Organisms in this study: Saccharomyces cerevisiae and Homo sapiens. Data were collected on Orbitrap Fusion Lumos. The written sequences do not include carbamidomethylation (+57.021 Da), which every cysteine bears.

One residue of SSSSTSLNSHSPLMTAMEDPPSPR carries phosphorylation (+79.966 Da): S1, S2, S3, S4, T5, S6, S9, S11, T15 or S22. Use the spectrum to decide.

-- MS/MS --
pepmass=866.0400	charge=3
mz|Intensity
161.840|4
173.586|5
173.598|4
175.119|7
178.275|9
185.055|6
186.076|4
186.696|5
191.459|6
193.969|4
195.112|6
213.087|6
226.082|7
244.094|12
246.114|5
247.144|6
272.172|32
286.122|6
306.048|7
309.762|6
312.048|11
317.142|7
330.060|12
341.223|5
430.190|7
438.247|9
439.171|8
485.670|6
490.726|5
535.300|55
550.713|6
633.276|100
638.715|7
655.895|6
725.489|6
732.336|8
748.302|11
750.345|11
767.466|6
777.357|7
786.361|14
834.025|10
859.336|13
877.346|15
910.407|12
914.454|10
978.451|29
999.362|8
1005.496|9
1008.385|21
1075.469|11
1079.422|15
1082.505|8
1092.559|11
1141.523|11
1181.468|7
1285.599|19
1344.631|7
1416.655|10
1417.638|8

Agreement with y5 at 633.276, y8 at 1008.385 and y9 at 1079.422 is found for S22 but not for T15. Fits S22, not S11: y5 at 633.276, y8 at 1008.385 and b13 at 1285.599. It is S22, and not S9, that fits y5 at 633.276, y8 at 1008.385 and b13 at 1285.599. The peptide is SSSSTSLNSHSPLMTAMEDPPS[Phospho]PR, with the modification on S22.

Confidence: very high, 99%
Matched peaks:
175.119: y1
195.112: internal PP
213.087: internal DP
244.094: b3-H2O
272.172: y2
317.142: y5(2+)
438.247: y4-H3PO4
439.171: y3
535.300: y5-H3PO4
633.276: y5
748.302: y6
750.345: b15-H2O(2+)
786.361: b16-NH3(2+)
859.336: y7-H2O
877.346: y7
910.407: y8-H3PO4
1008.385: y8
1075.469: b11
1079.422: y9
1285.599: b13
1416.655: b14
1417.638: b14 M+1